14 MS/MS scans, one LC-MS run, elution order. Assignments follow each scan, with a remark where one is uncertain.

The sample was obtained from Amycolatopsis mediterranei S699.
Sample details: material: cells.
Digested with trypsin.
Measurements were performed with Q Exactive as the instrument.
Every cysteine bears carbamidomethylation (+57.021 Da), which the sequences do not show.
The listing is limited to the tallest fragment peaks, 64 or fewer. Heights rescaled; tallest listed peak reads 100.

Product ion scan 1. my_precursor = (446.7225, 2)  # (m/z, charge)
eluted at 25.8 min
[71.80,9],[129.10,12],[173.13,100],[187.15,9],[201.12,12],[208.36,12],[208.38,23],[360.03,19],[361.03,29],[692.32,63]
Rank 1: TVTSEAER [possible]
Labelled peaks:
  173.13 a2
  201.12 b2
  692.32 y6

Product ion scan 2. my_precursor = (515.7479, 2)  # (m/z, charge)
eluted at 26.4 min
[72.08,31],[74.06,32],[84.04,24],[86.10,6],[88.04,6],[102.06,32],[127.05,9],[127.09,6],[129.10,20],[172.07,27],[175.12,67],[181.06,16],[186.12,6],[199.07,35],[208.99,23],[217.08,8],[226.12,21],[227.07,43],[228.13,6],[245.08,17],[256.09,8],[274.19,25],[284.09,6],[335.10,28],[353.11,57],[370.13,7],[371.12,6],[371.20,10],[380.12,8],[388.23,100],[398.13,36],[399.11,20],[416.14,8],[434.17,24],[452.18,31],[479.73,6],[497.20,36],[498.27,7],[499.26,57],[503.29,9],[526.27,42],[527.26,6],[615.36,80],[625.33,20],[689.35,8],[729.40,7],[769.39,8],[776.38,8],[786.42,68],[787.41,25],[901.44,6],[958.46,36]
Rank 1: EDGNVQNVR [confident]
Modified residues: none | Cleavages seen: 6 of 8 | Protein: Large ribosomal subunit assembly factor BipA (bipA, A0A9R0P5I1) | Protein's organism: Amycolatopsis mediterranei
Labelled peaks:
  72.08 V immonium
  84.04 E-H2O immonium
  88.04 D immonium
  102.06 a1
  172.07 internal-GN
  175.12 y1
  217.08 a2
  227.07 b2-H2O
  228.13 internal-VQ
  245.08 b2
  274.19 y2
  284.09 b3-H2O
  371.20 y3-NH3
  388.23 y3
  398.13 b4-H2O
  399.11 b4-NH3
  416.14 b4
  497.20 b5-H2O
  498.27 y4-H2O
  499.26 y4-NH3
  615.36 y5
  729.40 y6
  769.39 y7-NH3
  786.42 y7

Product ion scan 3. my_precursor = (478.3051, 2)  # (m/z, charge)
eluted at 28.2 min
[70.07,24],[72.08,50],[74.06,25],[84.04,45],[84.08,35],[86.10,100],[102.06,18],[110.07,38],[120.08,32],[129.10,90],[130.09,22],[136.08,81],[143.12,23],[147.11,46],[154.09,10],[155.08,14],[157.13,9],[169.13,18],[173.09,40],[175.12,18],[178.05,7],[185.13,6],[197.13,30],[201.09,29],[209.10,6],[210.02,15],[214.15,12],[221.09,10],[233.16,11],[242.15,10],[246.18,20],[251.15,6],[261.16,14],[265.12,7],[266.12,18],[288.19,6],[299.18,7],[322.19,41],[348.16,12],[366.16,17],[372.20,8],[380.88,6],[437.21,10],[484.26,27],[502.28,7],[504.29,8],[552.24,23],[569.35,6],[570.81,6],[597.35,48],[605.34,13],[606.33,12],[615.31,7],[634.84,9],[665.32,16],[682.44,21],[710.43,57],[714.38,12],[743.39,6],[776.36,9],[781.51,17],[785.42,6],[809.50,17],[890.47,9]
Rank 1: RAANALLVK [confident]
Modified residues: none | Cleavages seen: 4 of 8 | Protein: Enolase (eno, A0A9R0UDF2) | Protein's organism: Amycolatopsis mediterranei
Labelled peaks:
  72.08 V immonium
  84.08 K-NH3 immonium
  86.10 L/I immonium
  129.10 y1-H2O
  130.09 y1-NH3
  147.11 y1
  246.18 y2
  484.26 b5
  569.35 a6
  597.35 b6
  682.44 a7
  710.43 b7
  781.51 a8
  809.50 b8

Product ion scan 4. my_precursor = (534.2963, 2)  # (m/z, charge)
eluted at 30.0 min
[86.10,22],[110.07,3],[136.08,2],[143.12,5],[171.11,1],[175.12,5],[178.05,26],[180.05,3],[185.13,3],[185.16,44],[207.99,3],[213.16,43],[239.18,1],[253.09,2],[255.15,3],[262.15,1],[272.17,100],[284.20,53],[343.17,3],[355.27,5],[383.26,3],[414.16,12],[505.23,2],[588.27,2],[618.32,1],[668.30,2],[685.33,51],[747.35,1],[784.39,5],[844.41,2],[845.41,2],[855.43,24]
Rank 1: VIAVPSNDPR [confident]
Modified residues: none | Cleavages seen: 6 of 9 | Protein: Inorganic pyrophosphatase (ppa, A0A9R0P6W8) | Protein's organism: Amycolatopsis mediterranei
Labelled peaks:
  86.10 L/I immonium
  143.12 internal-AV-CO
  171.11 internal-AV
  175.12 y1
  185.13 internal-IA
  185.16 a2
  213.16 b2
  255.15 y2-NH3
  272.17 y2
  284.20 b3
  343.17 y6++
  355.27 a4
  383.26 b4
  414.16 internal-PSND
  588.27 y5
  668.30 y6-NH3
  685.33 y6
  784.39 y7
  855.43 y8

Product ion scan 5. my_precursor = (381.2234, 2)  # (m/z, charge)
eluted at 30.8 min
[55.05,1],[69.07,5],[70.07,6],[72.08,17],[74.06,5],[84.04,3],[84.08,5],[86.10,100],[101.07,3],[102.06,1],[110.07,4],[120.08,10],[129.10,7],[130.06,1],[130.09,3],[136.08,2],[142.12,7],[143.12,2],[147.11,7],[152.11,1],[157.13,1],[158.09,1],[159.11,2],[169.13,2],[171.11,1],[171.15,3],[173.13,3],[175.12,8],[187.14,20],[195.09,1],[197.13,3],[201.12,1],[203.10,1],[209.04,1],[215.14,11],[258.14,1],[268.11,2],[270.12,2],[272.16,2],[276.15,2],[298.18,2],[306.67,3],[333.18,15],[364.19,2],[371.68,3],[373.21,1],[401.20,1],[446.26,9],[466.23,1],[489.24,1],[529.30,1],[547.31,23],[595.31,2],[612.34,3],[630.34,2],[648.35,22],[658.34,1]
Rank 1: ITTLGEK [confident]
Modified residues: none | Cleavages seen: 6 of 6 | Protein: Adenosine kinase (RAM_11155, A0A9R0U7K0) | Protein's organism: Amycolatopsis mediterranei
Labelled peaks:
  74.06 T immonium
  84.04 E-H2O immonium
  84.08 K-NH3 immonium
  86.10 L/I immonium
  102.06 E immonium
  129.10 y1-H2O
  130.09 y1-NH3
  143.12 internal-LG-CO
  147.11 y1
  171.11 internal-LG
  187.14 a2
  197.13 b2-H2O
  203.10 internal-TT
  215.14 b2
  258.14 y2-H2O
  276.15 y2
  298.18 b3-H2O
  333.18 y3
  373.21 internal-TTLG
  401.20 internal-TLGE
  446.26 y4
  529.30 y5-H2O
  547.31 y5
  630.34 y6-H2O
  648.35 y6

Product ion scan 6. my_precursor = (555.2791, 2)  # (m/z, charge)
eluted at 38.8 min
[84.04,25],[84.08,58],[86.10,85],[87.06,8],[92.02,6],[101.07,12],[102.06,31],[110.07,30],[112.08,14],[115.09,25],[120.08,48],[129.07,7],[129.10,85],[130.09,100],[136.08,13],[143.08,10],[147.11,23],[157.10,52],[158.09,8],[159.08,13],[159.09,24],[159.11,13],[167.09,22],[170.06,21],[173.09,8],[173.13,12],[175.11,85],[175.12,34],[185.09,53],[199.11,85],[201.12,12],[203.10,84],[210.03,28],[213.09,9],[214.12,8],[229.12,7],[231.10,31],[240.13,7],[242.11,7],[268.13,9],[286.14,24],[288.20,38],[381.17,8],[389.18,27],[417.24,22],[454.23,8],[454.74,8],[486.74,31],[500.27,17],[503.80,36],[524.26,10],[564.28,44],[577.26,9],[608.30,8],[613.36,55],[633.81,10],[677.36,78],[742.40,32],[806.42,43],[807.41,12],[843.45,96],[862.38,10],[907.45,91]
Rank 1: TTTELM[Oxidation]ELR [confident]
Modified residues: oxidation on M6 | Cleavages seen: 7 of 8 | Protein: Vitamin B12-dependent ribonucleotide reductase (RAM_12180, A0A9R0NUM4) | Protein's organism: Amycolatopsis mediterranei
Labelled peaks:
  84.04 E-H2O immonium
  86.10 L/I immonium
  102.06 E immonium
  158.09 y1-NH3
  175.11 a2
  175.12 y1
  185.09 b2-H2O
  203.10 b2
  286.14 b3-H2O
  288.20 y2
  417.24 y3
  454.23 y7++
  564.28 y4
  613.36 y5-CH4SO
  677.36 y5
  806.42 y6
  843.45 y7-CH4SO
  907.45 y7

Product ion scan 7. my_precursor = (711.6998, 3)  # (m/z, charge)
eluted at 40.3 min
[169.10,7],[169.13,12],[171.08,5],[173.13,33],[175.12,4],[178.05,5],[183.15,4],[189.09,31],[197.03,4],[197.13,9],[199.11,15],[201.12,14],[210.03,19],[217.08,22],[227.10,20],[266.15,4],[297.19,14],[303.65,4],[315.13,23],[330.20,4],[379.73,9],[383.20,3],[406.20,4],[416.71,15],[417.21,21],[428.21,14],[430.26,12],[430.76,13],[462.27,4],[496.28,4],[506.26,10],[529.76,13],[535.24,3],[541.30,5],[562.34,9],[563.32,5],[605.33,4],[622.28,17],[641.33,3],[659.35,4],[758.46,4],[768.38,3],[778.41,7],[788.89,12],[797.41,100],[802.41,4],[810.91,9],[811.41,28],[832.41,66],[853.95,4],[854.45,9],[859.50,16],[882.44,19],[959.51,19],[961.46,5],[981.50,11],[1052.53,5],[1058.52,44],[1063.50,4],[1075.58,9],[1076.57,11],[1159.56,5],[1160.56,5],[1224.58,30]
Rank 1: SEPAKPPAPVTPEPLSESGSR [confident]
Modified residues: none | Cleavages seen: 11 of 20 | Protein: Uncharacterized protein (RAM_45385, A0A9R0P7A3) | Protein's organism: Amycolatopsis mediterranei
Labelled peaks:
  175.12 y1
  189.09 a2
  217.08 b2
  266.15 internal-PPA
  297.19 internal-PAK
  406.20 y4
  416.71 y8++
  529.76 y10++
  535.24 y5
  562.34 internal-PAKPPA
  563.32 internal-PPAPVT
  622.28 y6
  778.41 b8
  802.41 y16-NH3++
  810.91 y16++
  832.41 y8
  961.46 y9
  1058.52 y10
  1075.58 b11
  1076.57 b11 13C
  1159.56 y11
  1160.56 y11 13C

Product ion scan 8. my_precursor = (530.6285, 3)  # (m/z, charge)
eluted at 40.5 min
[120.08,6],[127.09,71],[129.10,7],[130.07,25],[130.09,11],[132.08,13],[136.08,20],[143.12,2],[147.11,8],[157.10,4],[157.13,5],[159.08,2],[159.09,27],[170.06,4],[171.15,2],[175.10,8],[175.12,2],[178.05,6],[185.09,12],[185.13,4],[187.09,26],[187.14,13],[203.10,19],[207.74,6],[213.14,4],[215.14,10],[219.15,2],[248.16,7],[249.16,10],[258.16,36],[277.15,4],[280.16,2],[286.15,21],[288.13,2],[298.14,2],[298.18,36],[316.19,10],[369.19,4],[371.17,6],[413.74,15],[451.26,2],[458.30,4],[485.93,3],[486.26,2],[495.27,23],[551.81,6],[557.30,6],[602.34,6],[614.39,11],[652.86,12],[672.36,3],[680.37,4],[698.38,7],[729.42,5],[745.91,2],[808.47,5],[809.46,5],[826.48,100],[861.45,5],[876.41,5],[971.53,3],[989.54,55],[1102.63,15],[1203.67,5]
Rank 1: VWTTIYPDRPLTK [confident]
Modified residues: none | Cleavages seen: 11 of 12 | Protein: Large ribosomal subunit protein uL16 (rplP, A0A9R0U645) | Protein's organism: Amycolatopsis mediterranei
Labelled peaks:
  129.10 y1-H2O
  130.09 y1-NH3
  136.08 Y immonium
  147.11 y1
  159.09 W immonium
  185.09 internal-TT-H2O
  187.14 internal-TI-CO
  203.10 internal-TT
  215.14 internal-TI
  248.16 y2
  249.16 internal-IY-CO
  258.16 a2
  277.15 internal-IY
  286.15 b2
  288.13 internal-WT
  298.18 internal-TTI-H2O
  316.19 internal-TTI
  369.19 b3-H2O
  413.74 y7++
  458.30 y4
  495.27 y8++
  551.81 y9++
  602.34 y10++
  614.39 y5
  652.86 y11++
  680.37 internal-PDRPLT
  729.42 y6
  745.91 y12++
  808.47 y7-H2O
  809.46 y7-NH3
  826.48 y7
  861.45 b7
  971.53 y8-H2O
  989.54 y8
  1102.63 y9
  1203.67 y10

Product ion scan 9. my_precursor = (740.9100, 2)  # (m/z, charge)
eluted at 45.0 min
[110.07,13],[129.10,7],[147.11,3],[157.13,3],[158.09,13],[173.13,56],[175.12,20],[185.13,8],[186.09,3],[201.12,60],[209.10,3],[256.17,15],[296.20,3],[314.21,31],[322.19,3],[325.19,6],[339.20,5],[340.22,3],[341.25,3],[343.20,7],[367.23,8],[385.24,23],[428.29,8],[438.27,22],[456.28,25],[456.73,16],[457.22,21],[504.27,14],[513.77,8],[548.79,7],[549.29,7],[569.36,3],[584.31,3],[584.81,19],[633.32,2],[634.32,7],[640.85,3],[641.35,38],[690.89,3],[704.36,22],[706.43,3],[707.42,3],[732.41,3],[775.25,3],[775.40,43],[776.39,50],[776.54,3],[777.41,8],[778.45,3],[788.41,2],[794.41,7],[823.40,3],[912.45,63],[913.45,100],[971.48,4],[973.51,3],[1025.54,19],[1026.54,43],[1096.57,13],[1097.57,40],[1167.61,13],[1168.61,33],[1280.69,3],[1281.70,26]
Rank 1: TVLAAIHAAESLER [confident]
Modified residues: none | Cleavages seen: 10 of 13 | Protein: Phosphate-specific transport system accessory protein PhoU (RAM_46175, A0A9R0UEB2) | Protein's organism: Amycolatopsis mediterranei
Labelled peaks:
  110.07 H immonium
  157.13 internal-LA-CO
  158.09 y1-NH3
  173.13 a2
  175.12 y1
  185.13 internal-LA
  201.12 b2
  209.10 internal-HA
  256.17 internal-LAA
  296.20 b3-H2O
  314.21 b3
  322.19 internal-AIH
  367.23 b4-H2O
  385.24 b4
  428.29 a5
  438.27 b5-H2O
  456.28 b5
  456.73 y8++
  504.27 y4
  548.79 y10++
  549.29 y10++ 13C
  569.36 b6
  584.31 y11++
  633.32 y5
  640.85 y12++
  704.36 y6
  706.43 b7
  775.40 y7
  912.45 y8
  1025.54 y9
  1096.57 y10
  1167.61 y11
  1280.69 y12

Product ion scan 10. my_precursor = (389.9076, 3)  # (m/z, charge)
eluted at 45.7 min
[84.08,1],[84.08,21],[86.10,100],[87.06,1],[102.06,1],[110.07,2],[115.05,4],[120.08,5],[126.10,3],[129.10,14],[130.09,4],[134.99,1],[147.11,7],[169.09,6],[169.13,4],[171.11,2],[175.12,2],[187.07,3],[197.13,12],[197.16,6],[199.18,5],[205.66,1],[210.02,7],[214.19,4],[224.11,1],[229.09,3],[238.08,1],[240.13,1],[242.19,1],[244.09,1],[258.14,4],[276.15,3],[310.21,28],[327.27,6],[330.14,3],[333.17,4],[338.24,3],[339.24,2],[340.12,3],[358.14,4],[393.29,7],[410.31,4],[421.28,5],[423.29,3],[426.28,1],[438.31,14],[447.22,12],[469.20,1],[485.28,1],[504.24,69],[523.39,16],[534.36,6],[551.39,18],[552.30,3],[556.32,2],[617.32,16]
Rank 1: KIPVLIGGGGEK [confident]
Modified residues: none | Cleavages seen: 9 of 11 | Protein: Luciferase-like domain-containing protein (RAM_11815, A0A9R0NUG8) | Protein's organism: Amycolatopsis mediterranei
Labelled peaks:
  84.08 K-NH3 immonium
  86.10 L/I immonium
  87.06 internal-GG-CO
  102.06 E immonium
  115.05 internal-GG
  129.10 y1-H2O
  130.09 y1-NH3
  147.11 y1
  169.13 internal-PV-CO
  171.11 internal-IG
  187.07 internal-GE
  197.13 internal-PV
  214.19 a2
  224.11 y5++
  229.09 internal-GGGG
  242.19 b2
  244.09 internal-GGE
  258.14 y2-H2O
  276.15 y2
  310.21 internal-IPV
  333.17 y3
  339.24 b3
  410.31 a4
  421.28 b4-NH3
  423.29 internal-IPVL
  438.31 b4
  447.22 y5
  504.24 y6
  523.39 a5
  534.36 b5-NH3
  551.39 b5
  617.32 y7

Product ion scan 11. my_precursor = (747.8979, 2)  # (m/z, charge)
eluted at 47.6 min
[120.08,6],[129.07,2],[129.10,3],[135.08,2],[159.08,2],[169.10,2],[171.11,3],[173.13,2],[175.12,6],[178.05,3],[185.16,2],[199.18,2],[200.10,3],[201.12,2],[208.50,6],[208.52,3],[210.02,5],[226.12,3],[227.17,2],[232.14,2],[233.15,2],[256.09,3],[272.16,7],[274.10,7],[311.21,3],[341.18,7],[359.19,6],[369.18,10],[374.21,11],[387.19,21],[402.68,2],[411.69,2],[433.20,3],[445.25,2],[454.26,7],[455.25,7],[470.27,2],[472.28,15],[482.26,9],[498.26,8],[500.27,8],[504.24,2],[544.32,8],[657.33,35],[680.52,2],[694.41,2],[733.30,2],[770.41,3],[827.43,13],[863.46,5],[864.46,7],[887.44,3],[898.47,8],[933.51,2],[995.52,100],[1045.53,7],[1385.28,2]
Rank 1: LGTDLPAGLPADAAGR [confident]
Modified residues: none | Cleavages seen: 11 of 15 | Protein: Lipoprotein (RAM_41010, A0A9R0P5K0) | Protein's organism: Amycolatopsis mediterranei
Labelled peaks:
  129.07 internal-AG
  159.08 internal-GT
  169.10 internal-PA
  171.11 b2
  175.12 y1
  200.10 internal-AAG
  226.12 internal-PAG
  232.14 y2
  256.09 internal-GTD-H2O
  272.16 b3
  274.10 internal-GTD
  359.19 a4
  369.18 b4-H2O
  374.21 y4
  387.19 b4
  472.28 a5
  482.26 b5-H2O
  498.26 y11++
  500.27 b5
  657.33 y7
  770.41 y8
  827.43 y9
  898.47 y10
  995.52 y11

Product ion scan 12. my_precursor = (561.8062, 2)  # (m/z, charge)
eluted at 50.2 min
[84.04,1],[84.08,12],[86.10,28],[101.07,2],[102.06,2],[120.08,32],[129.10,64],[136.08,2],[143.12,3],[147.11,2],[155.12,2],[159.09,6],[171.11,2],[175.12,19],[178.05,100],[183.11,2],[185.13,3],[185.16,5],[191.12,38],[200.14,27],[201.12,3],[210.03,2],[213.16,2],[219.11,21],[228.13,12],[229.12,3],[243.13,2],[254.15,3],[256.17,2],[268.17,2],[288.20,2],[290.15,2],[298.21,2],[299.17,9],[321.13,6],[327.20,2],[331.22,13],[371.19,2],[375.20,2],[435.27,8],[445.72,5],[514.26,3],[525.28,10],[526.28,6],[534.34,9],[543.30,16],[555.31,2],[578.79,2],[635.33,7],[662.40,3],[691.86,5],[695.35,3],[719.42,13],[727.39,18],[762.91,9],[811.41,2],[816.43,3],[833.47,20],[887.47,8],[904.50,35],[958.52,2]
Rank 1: AFANGQVFLR [confident]
Modified residues: none | Cleavages seen: 8 of 9 | Protein: Proansamycin X synthase (rifF, O52547) | Protein's organism: Amycolatopsis mediterranei
Labelled peaks:
  84.04 Q-NH3 immonium
  86.10 L/I immonium
  101.07 Q immonium
  120.08 F immonium
  175.12 y1
  191.12 a2
  219.11 b2
  288.20 y2
  290.15 b3
  375.20 internal-QVF
  435.27 y3
  534.34 y4
  662.40 y5
  719.42 y6
  816.43 y7-NH3
  833.47 y7
  887.47 y8-NH3
  904.50 y8

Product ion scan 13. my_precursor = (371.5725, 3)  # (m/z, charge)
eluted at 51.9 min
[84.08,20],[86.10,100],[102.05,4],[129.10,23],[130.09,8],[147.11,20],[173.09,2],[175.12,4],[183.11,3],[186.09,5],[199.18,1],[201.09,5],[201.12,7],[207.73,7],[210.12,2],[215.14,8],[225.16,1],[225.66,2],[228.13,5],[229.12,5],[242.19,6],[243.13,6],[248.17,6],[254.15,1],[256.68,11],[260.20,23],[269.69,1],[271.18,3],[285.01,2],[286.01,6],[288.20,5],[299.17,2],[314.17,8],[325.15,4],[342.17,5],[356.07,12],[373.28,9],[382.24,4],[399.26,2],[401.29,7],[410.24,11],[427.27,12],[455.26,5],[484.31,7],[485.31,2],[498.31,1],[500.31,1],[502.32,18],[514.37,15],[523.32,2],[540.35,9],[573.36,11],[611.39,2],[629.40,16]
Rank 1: LKANIAEILK [confident]
Modified residues: none | Cleavages seen: 8 of 9 | Protein: Small ribosomal subunit protein uS8 (rpsH, A0A9R0NRA1) | Protein's organism: Amycolatopsis mediterranei
Labelled peaks:
  84.08 K-NH3 immonium
  86.10 L/I immonium
  102.05 E immonium
  129.10 y1-H2O
  130.09 y1-NH3
  147.11 y1
  173.09 internal-AE-CO
  186.09 internal-AN
  201.09 internal-AE
  215.14 internal-EI-CO
  225.16 b2-NH3
  228.13 internal-NI
  242.19 b2
  243.13 internal-EI
  260.20 y2
  299.17 internal-ANI
  314.17 internal-IAE
  373.28 y3
  410.24 b4-NH3
  427.27 b4
  484.31 y4-H2O
  500.31 y9++
  502.32 y4
  523.32 b5-NH3
  540.35 b5
  573.36 y5
  611.39 b6

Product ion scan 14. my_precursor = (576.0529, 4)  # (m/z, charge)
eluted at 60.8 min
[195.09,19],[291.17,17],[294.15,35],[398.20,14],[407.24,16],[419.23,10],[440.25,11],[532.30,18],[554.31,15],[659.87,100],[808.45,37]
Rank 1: GHVIFNEGEPGDKLYIIQSGK [probable]
Modified residues: none | Cleavages seen: 9 of 20 | Protein: CRP-like cAMP-activated global transcriptional regulator (RAM_45315, A0A9R0P7B9) | Protein's organism: Amycolatopsis mediterranei
Labelled peaks:
  195.09 b2
  291.17 y3
  294.15 b3
  398.20 internal-PGDK
  407.24 b4
  419.23 y4
  440.25 y12+++
  532.30 y5
  554.31 b5
  659.87 y12++
  808.45 y7